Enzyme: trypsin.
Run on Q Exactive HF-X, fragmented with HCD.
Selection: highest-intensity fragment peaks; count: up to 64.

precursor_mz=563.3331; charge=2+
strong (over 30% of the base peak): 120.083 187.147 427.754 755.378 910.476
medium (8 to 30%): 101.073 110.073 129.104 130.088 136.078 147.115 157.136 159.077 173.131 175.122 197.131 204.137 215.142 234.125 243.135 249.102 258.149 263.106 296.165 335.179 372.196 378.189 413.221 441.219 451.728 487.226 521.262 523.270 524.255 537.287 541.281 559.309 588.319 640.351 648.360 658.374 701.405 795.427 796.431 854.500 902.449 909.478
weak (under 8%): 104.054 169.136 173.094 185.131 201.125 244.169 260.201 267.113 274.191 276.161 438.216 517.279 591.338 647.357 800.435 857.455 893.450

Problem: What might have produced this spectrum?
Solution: TGLPVVHFQK, secure

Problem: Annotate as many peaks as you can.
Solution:
- 101.073: immonium Q
- 110.073: immonium H
- 120.083: immonium F
- 129.104: y1-H2O
- 130.088: y1-NH3
- 147.115: y1
- 159.077: b2
- 244.169: a3
- 258.149: y2-NH3
- 427.754: y7++
- 559.309: y4
- 658.374: y5
- 854.500: y7

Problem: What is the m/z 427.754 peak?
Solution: The peak at m/z 427.754 is the ion y7++, which here means the last 7 residues (PVVHFQK), charge 2+.

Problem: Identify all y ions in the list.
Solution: y1, y4, y5 and y7.

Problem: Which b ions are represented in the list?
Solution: b2.